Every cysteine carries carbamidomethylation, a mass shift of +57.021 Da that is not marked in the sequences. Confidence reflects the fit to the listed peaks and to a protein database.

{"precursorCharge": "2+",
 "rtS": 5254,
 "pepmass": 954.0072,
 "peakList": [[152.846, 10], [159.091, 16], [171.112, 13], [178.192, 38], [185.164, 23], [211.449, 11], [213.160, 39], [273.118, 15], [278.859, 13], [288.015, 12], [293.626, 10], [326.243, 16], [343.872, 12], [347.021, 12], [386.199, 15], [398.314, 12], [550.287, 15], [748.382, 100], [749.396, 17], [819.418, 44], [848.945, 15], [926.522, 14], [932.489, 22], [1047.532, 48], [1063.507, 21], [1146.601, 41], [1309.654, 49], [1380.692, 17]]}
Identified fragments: {"550.287": "y6", "748.382": "y8 +PT", "819.418": "y9 +A", "932.489": "y10 +L", "1047.532": "y11 +D", "1146.601": "y12 +V", "1309.654": "y13 +Y", "1380.692": "y14 +A", "213.160": "b2 +IV", "326.243": "b3 +I", "185.164": "a2", "273.118": "internal-SNA"}
Top hit: IVISNAYVDLAPTSGTSAK (prob. 0.99)
PTMs: none
Elemental formula: C84H139N21O29
Explained intensity: 64%
Protein match: Peroxisomal multifunctional enzyme type 2 (HSD17B4, P51659)
Position in protein: 596-614
Taxon: Homo sapiens
Neutral mass: 1906.000 Da
Peptide ends: one end was not made by the enzyme
Order taken from the database: I1-V2, S4-N5, P12-T13, S14-K19

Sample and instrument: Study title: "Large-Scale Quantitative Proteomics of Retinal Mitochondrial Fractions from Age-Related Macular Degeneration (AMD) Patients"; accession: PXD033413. The sample was prepared from Homo sapiens. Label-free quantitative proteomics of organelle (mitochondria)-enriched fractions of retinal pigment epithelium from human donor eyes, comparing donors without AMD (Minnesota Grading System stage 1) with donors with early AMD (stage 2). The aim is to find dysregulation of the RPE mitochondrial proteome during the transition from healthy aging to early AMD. Conditions of this sample: material: retinal pigment epithelium, organelle-enriched fraction; clinical group: early AMD (Minnesota Grading System stage 2). The proteins had been digested by trypsin. The spectra were recorded on Orbitrap Fusion Lumos.